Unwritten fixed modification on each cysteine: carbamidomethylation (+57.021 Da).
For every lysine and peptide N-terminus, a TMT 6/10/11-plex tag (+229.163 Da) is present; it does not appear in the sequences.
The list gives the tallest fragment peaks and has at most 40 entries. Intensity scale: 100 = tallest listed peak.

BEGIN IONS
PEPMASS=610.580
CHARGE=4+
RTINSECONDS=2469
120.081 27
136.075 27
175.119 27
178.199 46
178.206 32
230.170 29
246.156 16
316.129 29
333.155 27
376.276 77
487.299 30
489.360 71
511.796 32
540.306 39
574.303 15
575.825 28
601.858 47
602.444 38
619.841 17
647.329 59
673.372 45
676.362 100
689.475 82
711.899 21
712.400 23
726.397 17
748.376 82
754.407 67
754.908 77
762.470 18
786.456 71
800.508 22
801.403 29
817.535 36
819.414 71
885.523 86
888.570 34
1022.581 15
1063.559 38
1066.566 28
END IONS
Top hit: AGESVLVHGASGGVGLATCQIAR
Chance of being right: 0.99
Formula: C100[13C]4H176N31[15N]O33S | Calculated mass: 2438.2903 Da | Organism: Mus musculus | Residues the ladder does not order: A1-S4, S11-G13, V14-G15, Q20-I21
Identified fragments: 175.119: y1; 246.156: y2; 487.299: y4; 647.329: y5; 748.376: y6; 819.414: y7; 574.303: b4; 673.372: b5; 786.456: b6; 885.523: b7; 1022.581: b8; 511.796: b8(2+); 540.306: b9(2+); 575.825: b10(2+); 676.362: b13(2+); 754.407: b15(2+); 801.403: y7-18; 230.170: tag ion; 754.908: b15(2+) M+1

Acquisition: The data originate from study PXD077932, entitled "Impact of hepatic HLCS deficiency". Sampled organism(s): Mus musculus. Recorded for this sample: run type: fraction series; material: liver; genotype: Hlcs floxed; time: 24 h fasted; tmt mix: eGFP-injected control and iCre-injected Hlcs liver knockout; fraction: 2. Enzyme: trypsin. Setup: Orbitrap Fusion Lumos, HCD.